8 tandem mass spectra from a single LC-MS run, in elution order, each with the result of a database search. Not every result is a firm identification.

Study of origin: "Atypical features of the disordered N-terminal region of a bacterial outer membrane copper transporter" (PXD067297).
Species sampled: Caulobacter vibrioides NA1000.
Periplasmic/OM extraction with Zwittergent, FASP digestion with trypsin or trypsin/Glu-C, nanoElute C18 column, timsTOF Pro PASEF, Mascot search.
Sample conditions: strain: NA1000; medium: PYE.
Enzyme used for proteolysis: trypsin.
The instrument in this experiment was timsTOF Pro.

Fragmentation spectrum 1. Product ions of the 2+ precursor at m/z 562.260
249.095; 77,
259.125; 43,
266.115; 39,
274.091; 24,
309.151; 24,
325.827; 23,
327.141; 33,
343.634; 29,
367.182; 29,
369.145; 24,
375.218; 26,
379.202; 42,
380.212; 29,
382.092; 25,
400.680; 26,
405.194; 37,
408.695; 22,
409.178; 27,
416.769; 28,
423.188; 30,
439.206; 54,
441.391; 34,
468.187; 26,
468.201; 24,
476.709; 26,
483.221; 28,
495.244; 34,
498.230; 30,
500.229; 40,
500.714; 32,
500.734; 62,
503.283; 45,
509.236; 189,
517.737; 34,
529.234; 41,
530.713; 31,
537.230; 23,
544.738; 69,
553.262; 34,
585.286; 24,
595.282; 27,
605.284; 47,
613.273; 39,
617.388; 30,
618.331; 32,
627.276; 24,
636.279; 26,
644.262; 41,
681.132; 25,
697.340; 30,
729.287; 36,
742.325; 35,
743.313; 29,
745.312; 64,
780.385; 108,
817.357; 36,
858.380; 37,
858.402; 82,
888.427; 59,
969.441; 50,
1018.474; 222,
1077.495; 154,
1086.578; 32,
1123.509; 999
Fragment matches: b2-NH3 249.095; y3 327.141; b3 379.202; y5 529.234; precursor-H2O²⁺ 553.262; b5 595.282; y6 644.262; y7 745.312; y8 858.402; precursor 1123.509
Shortlist:
1. HQITDTTNGH	medium, 80%
Observed mass: 1122.505 Da

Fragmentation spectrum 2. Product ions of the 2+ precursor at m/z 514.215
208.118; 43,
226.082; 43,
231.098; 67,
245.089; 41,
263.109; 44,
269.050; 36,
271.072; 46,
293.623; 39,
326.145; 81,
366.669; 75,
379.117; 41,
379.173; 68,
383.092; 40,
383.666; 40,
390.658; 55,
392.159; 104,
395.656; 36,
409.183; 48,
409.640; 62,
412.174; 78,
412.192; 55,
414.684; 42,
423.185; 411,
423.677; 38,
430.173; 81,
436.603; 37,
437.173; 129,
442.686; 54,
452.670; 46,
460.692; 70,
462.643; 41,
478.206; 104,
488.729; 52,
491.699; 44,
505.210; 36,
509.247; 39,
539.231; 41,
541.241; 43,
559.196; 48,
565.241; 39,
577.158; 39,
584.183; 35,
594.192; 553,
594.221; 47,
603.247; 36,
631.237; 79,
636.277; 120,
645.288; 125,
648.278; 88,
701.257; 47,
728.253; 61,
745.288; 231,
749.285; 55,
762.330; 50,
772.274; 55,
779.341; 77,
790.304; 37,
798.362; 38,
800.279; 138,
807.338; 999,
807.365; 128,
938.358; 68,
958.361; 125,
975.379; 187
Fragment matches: HGPS internal 379.173; y4 392.159; b9-NH3²⁺ 395.656; y9-H2O²⁺ 412.174; b10-H2O²⁺ 460.692; b5 478.206; precursor-H2O²⁺ 505.210; b6 565.241; b7 636.277; a9 779.341; b9-NH3 790.304; b9 807.338
Shortlist:
1. ADHGPSANGMA	low, 45%
Observed mass: 1026.415 Da

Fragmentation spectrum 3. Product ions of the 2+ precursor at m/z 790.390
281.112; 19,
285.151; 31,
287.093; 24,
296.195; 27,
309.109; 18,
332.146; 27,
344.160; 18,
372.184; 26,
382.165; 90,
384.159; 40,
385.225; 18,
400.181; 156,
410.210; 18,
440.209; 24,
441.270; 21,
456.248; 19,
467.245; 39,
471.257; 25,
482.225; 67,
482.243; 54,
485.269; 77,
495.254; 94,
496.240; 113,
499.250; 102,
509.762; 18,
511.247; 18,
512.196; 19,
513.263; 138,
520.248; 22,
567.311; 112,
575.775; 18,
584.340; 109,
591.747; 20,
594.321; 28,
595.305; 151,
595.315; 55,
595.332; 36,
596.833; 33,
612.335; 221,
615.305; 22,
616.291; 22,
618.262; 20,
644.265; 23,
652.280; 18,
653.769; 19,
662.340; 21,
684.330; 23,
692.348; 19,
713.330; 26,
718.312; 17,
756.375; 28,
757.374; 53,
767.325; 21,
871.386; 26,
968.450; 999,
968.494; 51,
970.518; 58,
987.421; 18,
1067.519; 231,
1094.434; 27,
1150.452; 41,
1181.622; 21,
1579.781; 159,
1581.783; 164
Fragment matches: b3 285.151; a4 372.184; b4-H2O 382.165; b4 400.181; a5 485.269; b5-H2O 495.254; b5-NH3 496.240; b5 513.263; a6 584.340; b6-H2O 594.321; b6-NH3 595.305; b6 612.335; b7-NH3 692.348; y6 756.375; y7 871.386; y8 968.450; y9 1067.519; precursor 1579.781
Shortlist:
1. LGNDLVPDYMTSVR	fairly high, 90%
Mods: none
Observed mass: 1578.765 Da

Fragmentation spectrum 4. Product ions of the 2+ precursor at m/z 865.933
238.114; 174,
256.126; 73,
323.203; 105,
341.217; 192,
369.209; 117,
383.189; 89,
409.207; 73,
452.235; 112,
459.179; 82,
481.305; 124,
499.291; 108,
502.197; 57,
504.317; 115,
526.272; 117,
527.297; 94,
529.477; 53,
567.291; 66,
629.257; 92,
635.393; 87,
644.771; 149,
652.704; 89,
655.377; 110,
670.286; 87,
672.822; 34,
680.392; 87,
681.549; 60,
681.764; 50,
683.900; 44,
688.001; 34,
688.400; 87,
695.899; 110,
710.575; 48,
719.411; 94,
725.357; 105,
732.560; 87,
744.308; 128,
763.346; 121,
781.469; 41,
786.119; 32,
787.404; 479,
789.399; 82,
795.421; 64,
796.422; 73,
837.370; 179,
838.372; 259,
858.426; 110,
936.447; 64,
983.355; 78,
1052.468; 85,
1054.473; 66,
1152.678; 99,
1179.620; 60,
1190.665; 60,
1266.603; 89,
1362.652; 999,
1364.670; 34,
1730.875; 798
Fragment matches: b3-H2O 238.114; b3 256.126; a4 341.217; b4 369.209; DVPA internal 383.189; y12-H2O²⁺ 672.822; b7 680.392; b8 795.421; y7 837.370; y8 936.447; y12 1362.652
Shortlist:
1. GTPLPTLDVPATYDDR	medium, 70%
Observed mass: 1729.851 Da

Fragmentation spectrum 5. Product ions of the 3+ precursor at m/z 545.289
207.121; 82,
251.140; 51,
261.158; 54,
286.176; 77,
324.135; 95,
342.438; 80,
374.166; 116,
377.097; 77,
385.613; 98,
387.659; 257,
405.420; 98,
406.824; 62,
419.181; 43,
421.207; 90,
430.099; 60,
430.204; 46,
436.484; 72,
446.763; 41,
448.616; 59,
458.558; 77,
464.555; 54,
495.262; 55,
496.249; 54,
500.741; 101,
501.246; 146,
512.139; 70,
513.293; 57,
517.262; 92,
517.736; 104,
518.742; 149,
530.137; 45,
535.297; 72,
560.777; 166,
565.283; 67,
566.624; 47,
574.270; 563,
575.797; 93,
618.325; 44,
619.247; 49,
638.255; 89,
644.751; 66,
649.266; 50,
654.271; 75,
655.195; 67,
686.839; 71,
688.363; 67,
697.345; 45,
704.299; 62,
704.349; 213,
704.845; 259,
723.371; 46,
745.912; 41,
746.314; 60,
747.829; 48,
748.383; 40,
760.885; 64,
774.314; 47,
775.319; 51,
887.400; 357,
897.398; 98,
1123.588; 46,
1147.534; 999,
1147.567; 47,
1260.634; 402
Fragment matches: y10²⁺ 574.270; y6 697.345; y12²⁺ 704.349; y12²⁺ M+1 704.845; y13²⁺ 760.885; b10 1123.588; y10 1147.534; b11 1260.634
Shortlist:
1. LLFLPHDTADHIIE	medium, 70%
Observed mass: 1632.845 Da

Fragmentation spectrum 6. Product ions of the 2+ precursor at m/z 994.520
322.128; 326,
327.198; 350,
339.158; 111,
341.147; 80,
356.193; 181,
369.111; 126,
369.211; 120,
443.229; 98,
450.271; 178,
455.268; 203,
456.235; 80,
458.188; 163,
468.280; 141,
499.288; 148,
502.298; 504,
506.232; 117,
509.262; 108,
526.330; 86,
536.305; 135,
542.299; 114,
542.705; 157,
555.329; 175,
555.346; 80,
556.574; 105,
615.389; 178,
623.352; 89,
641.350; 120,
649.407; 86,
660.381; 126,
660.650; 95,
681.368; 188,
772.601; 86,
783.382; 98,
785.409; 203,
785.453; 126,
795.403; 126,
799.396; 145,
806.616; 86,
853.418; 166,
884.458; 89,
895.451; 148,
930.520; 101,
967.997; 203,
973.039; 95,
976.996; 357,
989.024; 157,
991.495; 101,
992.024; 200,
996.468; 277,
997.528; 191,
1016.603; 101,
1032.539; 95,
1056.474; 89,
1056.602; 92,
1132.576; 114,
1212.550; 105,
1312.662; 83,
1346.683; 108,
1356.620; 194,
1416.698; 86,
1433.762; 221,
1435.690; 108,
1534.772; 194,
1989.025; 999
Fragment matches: b3 356.193; b4 455.268; y4 502.298; y5 615.389; b6-H2O 623.352; b6 641.350; b7-NH3 681.368; b8 785.409; y8 930.520; b14-NH3 1356.620; y14-H2O 1416.698
Shortlist:
1. NIQVVSGSDGTTDVLN[Deamidated]IVR	medium, 75%
Observed mass: 1987.025 Da

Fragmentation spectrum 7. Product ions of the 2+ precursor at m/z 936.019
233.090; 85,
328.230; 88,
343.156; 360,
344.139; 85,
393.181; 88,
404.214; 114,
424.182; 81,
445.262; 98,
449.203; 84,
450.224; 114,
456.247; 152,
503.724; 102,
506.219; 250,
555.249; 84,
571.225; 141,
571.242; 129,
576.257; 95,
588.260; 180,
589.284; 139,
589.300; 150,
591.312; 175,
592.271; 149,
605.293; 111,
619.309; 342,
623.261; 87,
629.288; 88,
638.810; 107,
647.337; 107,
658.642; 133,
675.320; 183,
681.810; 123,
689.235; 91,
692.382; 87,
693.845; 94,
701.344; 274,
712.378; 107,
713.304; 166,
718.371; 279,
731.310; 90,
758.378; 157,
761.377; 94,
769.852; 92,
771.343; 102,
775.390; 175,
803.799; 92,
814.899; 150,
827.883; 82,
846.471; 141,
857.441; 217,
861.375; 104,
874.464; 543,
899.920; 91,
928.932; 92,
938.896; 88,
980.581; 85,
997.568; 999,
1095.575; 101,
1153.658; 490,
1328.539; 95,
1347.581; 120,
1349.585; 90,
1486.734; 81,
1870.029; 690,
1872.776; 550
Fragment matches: b3 343.156; y4 404.214; b4 456.247; y7 589.300; a5 591.312; b5 619.309; b6-NH3 701.344; b6 718.371; b7-NH3 758.378; b7 775.390; a8 846.471; b8-NH3 857.441; b8 874.464; y11 997.568; y13 1153.658
Shortlist:
1. LNDLYVGVPVVIGAGGAEK	fairly high, 90%
Mods: none
Observed mass: 1870.023 Da

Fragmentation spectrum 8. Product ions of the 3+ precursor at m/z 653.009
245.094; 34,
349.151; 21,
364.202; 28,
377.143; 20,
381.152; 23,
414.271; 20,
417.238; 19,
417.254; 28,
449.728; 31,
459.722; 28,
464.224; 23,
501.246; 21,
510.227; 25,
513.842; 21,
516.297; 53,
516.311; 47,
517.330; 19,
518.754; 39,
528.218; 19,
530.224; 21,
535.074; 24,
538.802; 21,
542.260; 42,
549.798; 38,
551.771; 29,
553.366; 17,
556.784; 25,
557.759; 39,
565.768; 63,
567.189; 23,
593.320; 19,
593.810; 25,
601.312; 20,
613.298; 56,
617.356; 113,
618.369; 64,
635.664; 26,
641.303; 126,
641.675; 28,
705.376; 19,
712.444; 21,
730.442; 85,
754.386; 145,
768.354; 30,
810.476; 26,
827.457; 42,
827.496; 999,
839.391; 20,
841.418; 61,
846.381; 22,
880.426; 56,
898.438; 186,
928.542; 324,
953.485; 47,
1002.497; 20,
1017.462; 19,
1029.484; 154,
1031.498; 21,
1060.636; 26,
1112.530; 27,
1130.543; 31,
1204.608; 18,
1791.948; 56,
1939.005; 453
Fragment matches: HDAG internal 381.152; y3 417.238; b9²⁺ 449.728; y4 516.311; b5 528.218; y10-H2O²⁺ 549.798; b11²⁺ 565.768; y11-H2O²⁺ 593.320; y11-NH3²⁺ 593.810; y5 617.356; b6 641.303; y6-H2O 712.444; y6 730.442; b7 754.386; y7-NH3 810.476; y7 827.496; b8 841.418; b9-H2O 880.426; b9 898.438; y8 928.542; b10 1029.484; b11-H2O 1112.530; b11 1130.543; y17-H2O 1791.948
Shortlist:
1. FHDAGLLSGMTPLTVLER	high, 99%
Mods: none
Observed mass: 1956.005 Da